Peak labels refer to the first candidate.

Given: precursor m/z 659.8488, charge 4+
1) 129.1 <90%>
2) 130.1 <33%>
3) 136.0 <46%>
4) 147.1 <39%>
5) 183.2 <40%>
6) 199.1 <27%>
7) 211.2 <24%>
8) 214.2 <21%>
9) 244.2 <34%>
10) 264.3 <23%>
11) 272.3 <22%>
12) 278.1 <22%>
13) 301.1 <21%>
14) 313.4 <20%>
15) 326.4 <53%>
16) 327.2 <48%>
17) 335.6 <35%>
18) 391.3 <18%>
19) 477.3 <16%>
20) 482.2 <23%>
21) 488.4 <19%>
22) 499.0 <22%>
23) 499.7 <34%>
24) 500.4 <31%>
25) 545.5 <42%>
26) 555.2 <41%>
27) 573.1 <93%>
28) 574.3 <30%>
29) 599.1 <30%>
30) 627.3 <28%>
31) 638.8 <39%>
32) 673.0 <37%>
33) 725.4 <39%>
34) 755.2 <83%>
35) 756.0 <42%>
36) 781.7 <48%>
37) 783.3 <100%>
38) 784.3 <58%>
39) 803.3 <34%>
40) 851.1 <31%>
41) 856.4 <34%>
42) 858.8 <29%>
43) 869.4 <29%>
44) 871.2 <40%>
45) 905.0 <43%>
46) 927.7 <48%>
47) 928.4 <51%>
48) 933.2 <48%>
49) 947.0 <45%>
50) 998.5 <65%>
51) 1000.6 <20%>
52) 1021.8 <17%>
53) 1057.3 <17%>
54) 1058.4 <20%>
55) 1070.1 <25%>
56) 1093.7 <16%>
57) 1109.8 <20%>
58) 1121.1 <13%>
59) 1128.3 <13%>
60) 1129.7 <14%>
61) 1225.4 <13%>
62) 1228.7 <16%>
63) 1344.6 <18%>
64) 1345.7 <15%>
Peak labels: 147.1 is y1, 998.5 is y9, 499.7 is y9^2, 1129.7 is y10, 1228.7 is y11, 927.7 is y17^2, 136.0 is b2^2, 573.1 is b5, 335.6 is b6^2, 783.3 is b7, 933.2 is b17^2, 129.1 is y1-H2O, 488.4 is y4 or b9-H2O^2, 555.2 is b5-H2O or b10^2, 574.3 is b5 iso1, 784.3 is b7 iso1
Candidate: NRSNTPIPLDGKDVMPEVNAVLEK
Confidence: 99%
Alternative assignments: nothing close
Modifications: none
Molecular formula: C113H190N32O38S
Calculated mass: 2635.3640 Da
Precursor error: +0.8 ppm
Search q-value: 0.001
Protein match: Glucose-6-phosphate isomerase (gpi.S, Q6GP33)
Location: 104-127
Observed mass: 2635.366 Da

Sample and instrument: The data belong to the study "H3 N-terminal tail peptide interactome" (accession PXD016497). Taxonomy: Xenopus laevis. Sample details: material: egg extract; extract: biotinylated H3.3 N-terminal tail peptide pull-down, streptavidin beads. The sample was digested using trypsin. Fragmentation by HCD; spectra measured on Orbitrap Fusion. Fragment m/z values are accurate only to about 0.5.